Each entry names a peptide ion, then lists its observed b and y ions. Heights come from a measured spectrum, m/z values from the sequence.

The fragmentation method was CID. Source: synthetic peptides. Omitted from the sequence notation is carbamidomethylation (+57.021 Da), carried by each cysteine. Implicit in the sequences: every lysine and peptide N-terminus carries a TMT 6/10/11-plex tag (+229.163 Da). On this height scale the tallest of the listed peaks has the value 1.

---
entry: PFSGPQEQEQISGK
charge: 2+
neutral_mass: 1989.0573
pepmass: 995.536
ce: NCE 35
data:
  - [376.276, 0.22, "y1"]
  - [433.297, 0.39, "y2"]
  - [474.291, 0.48, "b2"]
  - [520.329, 1.00, "y3"]
  - [561.323, 0.60, "b3"]
  - [574.311, 0.01, "y8++"]
  - [618.345, 0.49, "b4"]
  - [633.413, 0.43, "y4"]
  - [686.867, 0.03, "y10++"]
  - [715.398, 0.08, "b5"]
  - [758.894, 0.04, "y12++"]
  - [761.472, 0.53, "y5"]
  - [843.456, 0.40, "b6"]
  - [890.514, 0.40, "y6"]
  - [972.499, 0.97, "b7"]
  - [1018.573, 0.42, "y7"]
  - [1100.557, 0.37, "b8"]
  - [1147.616, 0.33, "y8"]
  - [1229.600, 0.63, "b9"]
  - [1275.674, 0.07, "y9"]
  - [1357.659, 0.62, "b10"]
  - [1372.727, 0.71, "y10"]
  - [1429.748, 0.80, "y11"]
  - [1470.743, 0.61, "b11"]
  - [1516.781, 0.49, "y12"]
  - [1557.775, 0.22, "b12"]
  - [1614.796, 0.18, "b13"]
  - [1663.849, 0.12, "y13"]

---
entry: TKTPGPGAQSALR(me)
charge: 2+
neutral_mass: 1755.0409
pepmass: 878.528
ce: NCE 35
data:
  - [331.218, 0.04, "b1"]
  - [373.256, 0.03, "y3"]
  - [460.288, 0.04, "y4"]
  - [484.270, 0.02, "y10++"]
  - [549.340, 0.04, "b7++"]
  - [584.858, 0.10, "b8++"]
  - [588.346, 0.04, "y5"]
  - [648.887, 0.17, "b9++"]
  - [659.383, 0.03, "y6"]
  - [688.476, 0.34, "b2"]
  - [692.403, 0.17, "b10++"]
  - [713.422, 0.19, "y12++"]
  - [716.405, 0.04, "y7"]
  - [727.922, 0.78, "b11++"]
  - [784.464, 0.61, "b12++"]
  - [789.523, 0.67, "b3"]
  - [813.458, 0.16, "y8"]
  - [870.479, 0.37, "y9"]
  - [886.576, 0.02, "b4"]
  - [943.598, 0.18, "b5"]
  - [967.532, 1.00, "y10"]
  - [1068.580, 0.27, "y11"]
  - [1097.672, 0.04, "b7"]
  - [1168.709, 0.07, "b8"]
  - [1296.768, 0.06, "b9"]
  - [1383.800, 0.02, "b10"]
  - [1425.838, 0.09, "y12"]
  - [1454.837, 0.06, "b11"]
  - [1567.921, 0.14, "b12"]

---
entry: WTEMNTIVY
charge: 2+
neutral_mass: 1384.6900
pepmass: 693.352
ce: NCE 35
data:
  - [281.150, 0.35, "y2"]
  - [992.471, 0.10, "b6"]
  - [1105.555, 1.00, "b7"]

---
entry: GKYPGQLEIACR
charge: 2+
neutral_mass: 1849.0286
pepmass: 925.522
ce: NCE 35
data:
  - [335.150, 0.03, "y2"]
  - [406.187, 0.09, "y3"]
  - [519.271, 0.39, "y4"]
  - [545.326, 0.13, "b6++"]
  - [601.869, 0.13, "b7++"]
  - [644.450, 0.37, "b2"]
  - [648.313, 0.09, "y5"]
  - [666.390, 0.57, "b8++"]
  - [722.932, 0.41, "b9++"]
  - [758.450, 0.43, "b10++"]
  - [761.397, 0.11, "y6"]
  - [782.429, 0.18, "y11++"]
  - [807.513, 0.63, "b3"]
  - [838.466, 0.30, "b11++"]
  - [889.456, 0.05, "y7"]
  - [904.566, 0.08, "b4"]
  - [946.477, 0.08, "y8"]
  - [961.587, 0.06, "b5"]
  - [1043.530, 1.00, "y9"]
  - [1089.646, 0.13, "b6"]
  - [1202.730, 0.11, "b7"]
  - [1206.594, 0.37, "y10"]
  - [1331.772, 0.54, "b8"]
  - [1444.856, 0.17, "b9"]
  - [1515.894, 0.12, "b10"]
  - [1563.851, 0.04, "y11"]
  - [1675.924, 0.15, "b11"]